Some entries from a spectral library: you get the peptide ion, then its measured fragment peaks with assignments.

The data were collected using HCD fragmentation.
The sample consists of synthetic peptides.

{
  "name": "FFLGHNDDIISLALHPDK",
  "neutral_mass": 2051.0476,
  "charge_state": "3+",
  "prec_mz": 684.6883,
  "mz": [223.11, 120.08, 880.49, 1059.48, 946.40, 874.54, 901.46, 359.19, 777.89, 136.08, 231.10, 251.10, 244.16, 777.39, 110.07, 828.42, 129.10, 147.11, 471.29, 496.25, 516.25, 267.15, 680.37, 1138.57, 248.16, 609.33, 522.30, 846.47, 203.10, 827.92, 975.53, 652.27, 1031.50, 235.11, 201.12, 173.13, 177.10, 263.10, 490.75, 221.13, 675.30, 199.18, 494.30, 980.43, 293.11, 879.47, 216.14, 171.11, 879.95, 1169.61, 251.15, 295.14, 187.11, 768.37, 1650.37, 776.29, 1610.37, 731.45, 1533.70, 292.74, 604.50, 327.27, 1527.76, 441.25],
  "intensity": [100.0, 60.1, 48.3, 46.1, 43.1, 36.0, 28.5, 28.4, 26.4, 25.1, 23.7, 23.2, 22.4, 22.2, 22.1, 22.0, 21.3, 19.2, 19.1, 19.0, 17.2, 17.1, 16.8, 15.3, 14.4, 14.2, 14.2, 14.1, 14.0, 12.8, 12.3, 11.7, 11.4, 11.2, 10.6, 10.1, 9.6, 9.5, 8.6, 8.5, 8.5, 8.3, 8.1, 8.1, 8.0, 8.0, 7.9, 7.7, 7.7, 7.7, 7.7, 7.5, 7.2, 7.2, 7.0, 7.0, 6.8, 6.7, 6.6, 6.6, 6.6, 6.6, 6.6, 6.6],
  "ion": ["", "Imm-F", "y8", "b9", "b8", "", "", "y3", "", "", "", "", "", "", "Imm-H", "", "y1-H2O", "y1", "", "y4", "", "a2", "y6", "", "", "y5", "", "", "", "", "", "", "", "", "", "", "", "", "", "", "", "", "", "", "", "y16(2+)", "", "", "", "", "", "b2", "", "", "", "", "", "", "", "", "", "", "", ""]
}
Posterior probability: 99%

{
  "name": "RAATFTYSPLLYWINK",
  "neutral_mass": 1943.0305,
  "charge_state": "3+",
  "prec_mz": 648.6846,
  "mz": [136.08, 630.34, 723.38, 811.41, 898.44, 836.47, 1046.60, 261.16, 560.32, 547.30, 183.15, 880.43, 783.41, 870.45, 211.14, 523.80, 374.24, 129.10, 324.23, 463.23, 350.15, 949.55, 159.09, 440.72, 620.35, 315.67, 673.37, 120.08, 604.32, 1108.58, 400.23, 487.29, 1133.63, 786.45, 147.11, 645.38, 1080.59, 244.13, 576.32, 519.30, 324.68, 298.17, 449.72, 226.12, 767.38, 459.30, 301.67, 431.71, 322.15, 251.10, 185.09, 277.15, 498.25, 130.06, 249.16, 383.21, 1221.66, 272.17, 475.25, 397.21, 489.24, 130.09, 233.09, 223.11],
  "intensity": [100.0, 52.6, 40.7, 40.4, 39.6, 37.9, 36.4, 32.7, 30.8, 30.4, 27.6, 24.8, 24.3, 23.1, 22.3, 18.8, 18.4, 15.3, 15.2, 15.1, 14.7, 14.7, 14.5, 14.5, 14.1, 14.0, 13.9, 13.2, 13.1, 12.4, 11.4, 9.5, 8.6, 8.5, 8.1, 8.1, 7.7, 7.6, 7.1, 7.0, 6.0, 5.9, 5.9, 5.9, 5.6, 5.5, 5.2, 5.2, 5.1, 4.8, 4.6, 4.5, 4.3, 4.3, 4.2, 4.2, 4.2, 4.2, 4.1, 4.0, 4.0, 3.9, 3.8, 3.7],
  "ion": ["Imm-Y", "b6-H2O", "y5", "b7", "b8", "y6", "y8", "y2", "y4", "b5", "int PL-CO", "b8-H2O", "a7", "a8", "int PL", "y8(2+)", "y3", "y1-H2O", "int PLL", "int LYW", "int YW", "y7", "Imm-W", "b8-H2O(2+)", "", "b6-H2O(2+)", "int PLLYW", "Imm-F", "", "b10", "b4", "int PLLY", "y9", "int PLLYWI", "y1", "", "", "y2-NH3", "int LLYW", "a5", "b6(2+)", "int SPL", "b8(2+)", "", "", "", "", "", "int YW-CO", "int YS", "int SP", "int LY", "b9(2+)", "", "int LY-CO", "b4-NH3", "b11", "", "", "b7-H2O(2+)", "b9-H2O(2+)", "y1-NH3", "int YS-H2O", "int YS-CO"]
}
Posterior probability: 99%

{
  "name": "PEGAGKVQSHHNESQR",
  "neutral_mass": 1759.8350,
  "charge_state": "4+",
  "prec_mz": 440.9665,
  "mz": [512.25, 549.27, 555.27, 385.68, 110.07, 436.71, 561.75, 129.10, 555.94, 633.29, 469.57, 227.10, 422.84, 910.11, 681.86, 390.21, 997.10, 487.61, 364.91, 436.96, 1430.30, 1245.93, 1547.16, 632.38, 396.61, 314.78, 391.17, 178.22, 743.25, 857.45, 404.66, 611.28, 770.35, 993.00, 377.12, 1578.38, 297.04, 551.25, 1365.29, 1544.57, 1606.43, 1488.17, 398.20, 499.76, 105.46, 124.65, 135.55, 101.08],
  "intensity": [100.0, 72.2, 52.5, 51.7, 44.4, 40.0, 36.5, 36.0, 33.6, 30.7, 27.6, 27.0, 25.6, 23.8, 23.2, 23.1, 22.9, 22.1, 21.6, 21.3, 21.3, 21.3, 21.1, 21.1, 20.9, 20.9, 20.9, 20.8, 20.8, 20.7, 20.3, 20.2, 20.2, 20.0, 20.0, 19.9, 19.7, 19.6, 19.4, 19.3, 19.1, 18.9, 18.9, 17.8, 9.4, 9.2, 9.2, 8.0],
  "ion": ["y14(3+)", "", "y15(3+)", "y6(2+)", "Imm-H", "", "y9(2+)", "", "", "y5", "y12(3+)", "b2", "", "", "", "y3", "", "", "", "", "", "", "", "", "", "", "", "", "", "", "", "", "y6", "", "", "", "", "", "", "", "", "", "", "", "", "", "", ""]
}
Posterior probability: 99%